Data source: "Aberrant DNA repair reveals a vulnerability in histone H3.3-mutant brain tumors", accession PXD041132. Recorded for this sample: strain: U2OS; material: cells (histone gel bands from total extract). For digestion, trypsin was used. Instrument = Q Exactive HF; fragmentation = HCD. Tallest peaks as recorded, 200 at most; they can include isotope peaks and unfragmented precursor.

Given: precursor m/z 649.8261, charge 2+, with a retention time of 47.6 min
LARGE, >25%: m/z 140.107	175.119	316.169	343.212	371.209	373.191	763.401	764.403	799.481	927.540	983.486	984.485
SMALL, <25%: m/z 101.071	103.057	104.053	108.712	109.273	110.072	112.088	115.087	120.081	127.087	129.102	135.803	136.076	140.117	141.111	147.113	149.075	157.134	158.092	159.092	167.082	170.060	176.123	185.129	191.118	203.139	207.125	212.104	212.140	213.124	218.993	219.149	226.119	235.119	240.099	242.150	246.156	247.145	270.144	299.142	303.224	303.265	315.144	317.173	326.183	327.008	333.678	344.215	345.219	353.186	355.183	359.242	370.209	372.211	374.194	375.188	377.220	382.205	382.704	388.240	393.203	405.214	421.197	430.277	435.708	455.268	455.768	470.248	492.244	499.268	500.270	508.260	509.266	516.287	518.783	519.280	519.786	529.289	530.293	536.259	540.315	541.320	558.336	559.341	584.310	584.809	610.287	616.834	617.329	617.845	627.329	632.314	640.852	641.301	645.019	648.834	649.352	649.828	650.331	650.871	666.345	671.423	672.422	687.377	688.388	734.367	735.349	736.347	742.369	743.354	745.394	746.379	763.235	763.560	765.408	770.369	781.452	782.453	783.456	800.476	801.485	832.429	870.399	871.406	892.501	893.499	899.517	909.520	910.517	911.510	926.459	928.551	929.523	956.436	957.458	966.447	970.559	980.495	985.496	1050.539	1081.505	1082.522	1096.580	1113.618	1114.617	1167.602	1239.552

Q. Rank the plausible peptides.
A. MK(prop)GYPHWPAR, probability 90%

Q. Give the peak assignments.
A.
imm M 104.053
imm H 110.072
imm R-NH3 112.088
imm Y 136.076
y1-NH3 158.092
imm W 159.092
y1 175.119
y1 13C 176.123
internal PH-CO 207.125
internal PH 235.119
internal K(prop)G 242.150
y2 246.156
b2-NH3 299.142
b2 316.169
b2 13C 317.173
y3-NH3 326.183
y5²⁺ 333.678
y3 343.212
y3 13C 344.215
y3 13C2 345.219
b3-H2O 355.183
b3 373.191
b3 13C 374.194
y6²⁺ 382.205
y6²⁺ 13C 382.704
internal K(prop)GY 405.214
internal PHW 421.197
y8²⁺ 492.244
a4 508.260
a4 13C 509.266
y4 529.289
y4 13C 530.293
b4 536.259
y9²⁺ 584.310
y9²⁺ 13C 584.809
precursor-NH3²⁺ 641.301
precursor²⁺ 649.828
precursor²⁺ 13C 650.331
y5 666.345
a6 742.369
y6-NH3 746.379
y6 763.401
y6 13C 764.403
y6 13C2 765.408
b6 770.369
y7 926.459
b7 956.436
y8-NH3 966.447
y8 983.486
y8 13C 984.485
y8 13C2 985.496
y9 1167.602

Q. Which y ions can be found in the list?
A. y1, y2, y3, y4, y5, y6, y7, y8 and y9.